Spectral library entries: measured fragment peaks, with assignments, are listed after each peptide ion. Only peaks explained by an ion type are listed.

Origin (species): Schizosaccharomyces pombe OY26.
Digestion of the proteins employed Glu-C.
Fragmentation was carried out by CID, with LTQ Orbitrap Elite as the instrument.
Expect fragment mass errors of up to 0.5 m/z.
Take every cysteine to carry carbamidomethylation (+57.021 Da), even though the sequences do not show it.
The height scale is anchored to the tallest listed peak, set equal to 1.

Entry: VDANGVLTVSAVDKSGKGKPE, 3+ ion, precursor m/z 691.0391
215.0 → 0.029 = b2
245.2 → 0.043 = y2
412.3 → 0.023 = y4-H2O
440.3 → 0.059 = b5-NH3
457.4 → 0.024 = b5
538.3 → 0.026 = b6-H2O
602.0 → 0.088 = y12++
615.6 → 0.022 = y6
620.0 → 0.105 = y19+++
702.4 → 0.160 = y7
729.1 → 0.064 = b15++
749.8 → 0.081 = y15-H2O++ or y15-NH3++
758.8 → 1.000 = y15++
808.2 → 0.175 = y16++
830.4 → 0.052 = y8
836.9 → 0.505 = y17++
894.0 → 0.339 = y18++
914.1 → 0.024 = b19++
920.4 → 0.102 = y19-H2O++ or y19-NH3++
945.6 → 0.035 = y9
Probability correct: 99%